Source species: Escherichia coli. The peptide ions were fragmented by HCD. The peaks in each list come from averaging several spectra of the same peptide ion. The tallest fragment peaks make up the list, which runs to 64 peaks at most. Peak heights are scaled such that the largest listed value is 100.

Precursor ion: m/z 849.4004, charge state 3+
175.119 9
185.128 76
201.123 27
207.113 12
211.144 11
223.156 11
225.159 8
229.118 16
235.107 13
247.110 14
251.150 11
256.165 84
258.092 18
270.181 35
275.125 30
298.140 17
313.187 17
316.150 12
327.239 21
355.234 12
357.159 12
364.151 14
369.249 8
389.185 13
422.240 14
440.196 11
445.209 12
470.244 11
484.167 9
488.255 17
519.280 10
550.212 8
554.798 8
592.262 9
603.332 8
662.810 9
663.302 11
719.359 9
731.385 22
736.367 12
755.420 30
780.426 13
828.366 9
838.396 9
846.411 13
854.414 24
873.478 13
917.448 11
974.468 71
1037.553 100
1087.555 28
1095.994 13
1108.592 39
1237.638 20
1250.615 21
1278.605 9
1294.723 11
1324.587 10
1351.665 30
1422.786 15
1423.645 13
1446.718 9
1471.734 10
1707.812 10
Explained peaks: 731.39 = y7; 846.41 = y8 +D; 917.45 = y9 +A; 974.47 = y10 +G; 1087.56 = y11 +I; 1250.62 = y12 +Y; 1351.67 = y13 +T; 185.13 = b2 +IA; 256.17 = b3 +A; 355.23 = b4 +V; 838.40 = b9-H2O; 327.24 = a4; 313.19 = AAVA internal
First choice: IAAVAEDGEPC[Pyro-carbamidomethyl]VTYIGADGAGHYVK, 0.90
Backbone bonds with an ion: 10 of 24 | Order taken from the database: I1-A2, A5-V12, G19-K25